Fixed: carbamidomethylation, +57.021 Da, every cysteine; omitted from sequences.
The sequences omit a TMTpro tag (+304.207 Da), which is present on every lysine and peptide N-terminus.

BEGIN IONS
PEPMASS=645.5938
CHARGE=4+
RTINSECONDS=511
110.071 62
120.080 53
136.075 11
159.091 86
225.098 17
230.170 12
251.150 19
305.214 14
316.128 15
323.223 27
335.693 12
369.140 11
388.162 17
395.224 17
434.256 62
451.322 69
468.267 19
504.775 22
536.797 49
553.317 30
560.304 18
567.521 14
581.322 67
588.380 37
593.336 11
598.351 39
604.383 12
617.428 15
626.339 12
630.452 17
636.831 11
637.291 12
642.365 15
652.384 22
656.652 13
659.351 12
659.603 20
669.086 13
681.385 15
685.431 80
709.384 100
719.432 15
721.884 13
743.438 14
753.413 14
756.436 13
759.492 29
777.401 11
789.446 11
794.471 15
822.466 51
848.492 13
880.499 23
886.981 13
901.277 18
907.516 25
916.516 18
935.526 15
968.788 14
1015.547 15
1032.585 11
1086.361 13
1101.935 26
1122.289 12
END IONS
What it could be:
- EFQLWEEQLHSYPHK: 0.99
Molecular formula: C108[13C]14H177N25[15N]4O32
Intensity explained: 58%
Backbone bonds with an ion: 12 of 14
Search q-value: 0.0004
Taxon: Homo sapiens
Residues whose order the peaks leave open: W5-E6, E7-Q8
Ions assigned: 709.38 b3 | 159.09 immonium W | 685.43 y3 | 451.32 y1 | 581.32 b2 | 434.26 b1 | 110.07 immonium H | 120.08 immonium F | 822.47 b4 | 536.80 y6++ | 588.38 y2 | 251.15 int LH | 468.27 y5++ | 388.16 int HSY | 225.10 int HS | 935.53 y5 | 681.39 a3 | 316.13 int WE | 794.47 a4 | 305.21 cleaved tag | 848.49 y4 | 721.88 y9++ | 136.08 immonium Y | 777.40 y10-H2O++ | 593.34 y7++

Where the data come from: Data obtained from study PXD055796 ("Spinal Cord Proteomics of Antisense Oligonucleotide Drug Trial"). The specimen is from Homo sapiens. The protease used was trypsin. Measured on Orbitrap Astral (HCD).